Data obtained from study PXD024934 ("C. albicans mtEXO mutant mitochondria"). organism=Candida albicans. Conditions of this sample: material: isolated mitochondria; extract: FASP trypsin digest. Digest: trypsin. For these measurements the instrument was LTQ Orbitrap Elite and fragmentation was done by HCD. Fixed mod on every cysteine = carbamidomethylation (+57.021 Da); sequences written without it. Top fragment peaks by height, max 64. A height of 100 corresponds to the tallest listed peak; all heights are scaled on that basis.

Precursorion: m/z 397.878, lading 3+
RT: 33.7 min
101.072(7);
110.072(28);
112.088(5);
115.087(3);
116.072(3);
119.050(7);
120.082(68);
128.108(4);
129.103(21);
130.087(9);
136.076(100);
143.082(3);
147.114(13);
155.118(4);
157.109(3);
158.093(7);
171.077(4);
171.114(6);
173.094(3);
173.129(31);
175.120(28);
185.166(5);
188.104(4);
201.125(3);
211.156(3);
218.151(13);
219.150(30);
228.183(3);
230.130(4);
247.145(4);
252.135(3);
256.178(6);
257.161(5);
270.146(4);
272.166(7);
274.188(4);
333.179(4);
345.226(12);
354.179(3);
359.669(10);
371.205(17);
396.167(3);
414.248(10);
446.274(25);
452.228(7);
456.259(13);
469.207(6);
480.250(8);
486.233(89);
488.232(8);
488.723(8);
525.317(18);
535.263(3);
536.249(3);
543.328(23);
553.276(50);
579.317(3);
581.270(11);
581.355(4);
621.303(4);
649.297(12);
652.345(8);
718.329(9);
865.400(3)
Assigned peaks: y1+ +R 175.120; y2+ +V 274.188; y3+ +A 345.226; y4+ +T 446.274; y5+ +P 543.328; y5++ 272.166; b2+ +RV 256.178; b3+ +N(deam) 371.205; b4+ +D 486.233; b5+ +Y 649.297; y1-H2O+ 157.109; y1-NH3+ 158.093; y2-NH3+ 257.161; y5-H2O+ 525.317; b3-NH3+ 354.179; b4-NH3+ 469.207; a2+ 228.183; a5+ 621.303; int(AV) 171.114; int(TA) 173.094; int(PTA-H2O) 252.135; int(PTA) 270.146; Imm-R-NH3 112.088; Imm-Y 136.076
Sequence: RVN(deam)DYPTAVR
Match confidence: very high, 98%
Other candidates: none in contention
Elemental formula: C51H82N16O17
Theoretical neutral mass: 1190.6044 Da
Protein match: Cytochrome c oxidase subunit 6, mitochondrial (COX6, A0A1D8PH08)
Position in protein: 98-107
Taxon: Candida albicans
Order not shown by the fragments: R1-V2